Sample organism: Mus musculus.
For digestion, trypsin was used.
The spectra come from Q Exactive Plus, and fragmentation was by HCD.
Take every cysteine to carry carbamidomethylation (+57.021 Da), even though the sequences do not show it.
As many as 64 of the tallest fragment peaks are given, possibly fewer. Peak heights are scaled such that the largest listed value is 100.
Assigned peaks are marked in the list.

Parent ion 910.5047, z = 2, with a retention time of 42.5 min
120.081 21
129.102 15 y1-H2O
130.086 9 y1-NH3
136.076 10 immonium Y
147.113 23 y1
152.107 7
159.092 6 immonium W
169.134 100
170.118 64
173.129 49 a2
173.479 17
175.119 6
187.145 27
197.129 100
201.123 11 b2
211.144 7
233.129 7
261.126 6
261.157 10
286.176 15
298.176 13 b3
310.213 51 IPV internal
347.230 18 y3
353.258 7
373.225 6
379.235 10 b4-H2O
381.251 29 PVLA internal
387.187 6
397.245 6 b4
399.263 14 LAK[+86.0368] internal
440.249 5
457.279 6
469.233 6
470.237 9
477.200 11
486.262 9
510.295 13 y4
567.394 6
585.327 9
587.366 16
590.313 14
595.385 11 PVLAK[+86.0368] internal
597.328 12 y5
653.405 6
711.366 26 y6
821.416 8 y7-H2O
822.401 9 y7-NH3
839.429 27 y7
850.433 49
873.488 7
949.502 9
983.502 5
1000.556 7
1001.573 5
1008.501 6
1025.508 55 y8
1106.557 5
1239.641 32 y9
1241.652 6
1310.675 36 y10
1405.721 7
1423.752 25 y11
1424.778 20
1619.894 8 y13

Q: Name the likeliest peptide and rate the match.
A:
- SIPVLAK[+86.0368]WQNSYSIK	90%

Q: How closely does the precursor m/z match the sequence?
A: The m/z should be 910.5013 in theory, so the error is +3.8 ppm.

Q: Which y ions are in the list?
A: y1, y3, y4, y5, y6, y7, y8, y9, y10, y11 and y13.

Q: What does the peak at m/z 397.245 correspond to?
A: m/z 397.245 is labelled b4, which refers to the first 4 residues (SIPV), charge 1+.

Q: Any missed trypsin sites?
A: None.